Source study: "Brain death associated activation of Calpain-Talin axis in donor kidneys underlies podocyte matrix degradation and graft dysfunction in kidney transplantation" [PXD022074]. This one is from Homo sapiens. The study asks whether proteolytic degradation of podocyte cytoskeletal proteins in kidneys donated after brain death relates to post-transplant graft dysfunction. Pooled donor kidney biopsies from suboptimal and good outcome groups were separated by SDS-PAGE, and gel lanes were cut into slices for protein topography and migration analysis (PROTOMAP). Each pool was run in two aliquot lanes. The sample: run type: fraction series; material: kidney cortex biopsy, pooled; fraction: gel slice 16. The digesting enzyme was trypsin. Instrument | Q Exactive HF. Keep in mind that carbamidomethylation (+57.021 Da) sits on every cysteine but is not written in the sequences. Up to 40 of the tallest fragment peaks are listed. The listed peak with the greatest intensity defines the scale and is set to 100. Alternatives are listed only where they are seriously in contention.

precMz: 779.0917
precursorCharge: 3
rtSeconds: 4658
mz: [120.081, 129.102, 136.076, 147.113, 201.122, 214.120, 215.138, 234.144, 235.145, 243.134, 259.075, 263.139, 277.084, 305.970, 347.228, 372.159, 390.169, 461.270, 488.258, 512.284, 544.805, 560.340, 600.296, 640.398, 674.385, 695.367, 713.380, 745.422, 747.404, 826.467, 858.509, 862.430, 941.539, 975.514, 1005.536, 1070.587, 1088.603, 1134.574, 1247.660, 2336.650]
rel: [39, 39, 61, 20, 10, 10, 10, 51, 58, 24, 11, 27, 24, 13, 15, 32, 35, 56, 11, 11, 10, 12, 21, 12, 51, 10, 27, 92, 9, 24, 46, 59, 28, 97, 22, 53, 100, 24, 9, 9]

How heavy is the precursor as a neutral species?
From (m/z − 1.00728) × 3 we get 2334.253 Da.

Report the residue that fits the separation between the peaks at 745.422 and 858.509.
Delta = 113.087; match: leucine or isoleucine (L/I) (residue mass 113.084).

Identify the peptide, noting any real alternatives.
1. YVGEKGIDIIIEM[Oxidation]LANVNLSK (confidence 0.99)

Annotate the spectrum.
mz,ion
147.11,y1
234.14,y2
347.23,y3
461.27,y4
560.34,y5
674.39,y6
745.42,y7
858.51,y8
1005.54,y9
1134.57,y10
1247.66,y11
263.14,b2
747.40,b7
862.43,b8
975.51,b9
488.26,b9++
1088.60,b10
544.81,b10++
129.10,y1-H2O
941.54,y9-CH4SO
1070.59,b10-H2O
235.15,a2
201.12,internal LS
214.12,internal NV
215.14,internal IE-CO
243.13,internal IE
259.08,internal EM[Oxidation]-H2O
277.08,internal EM[Oxidation]
372.16,internal IEM[Oxidation]-H2O
390.17,internal IEM[Oxidation]
136.08,immonium Y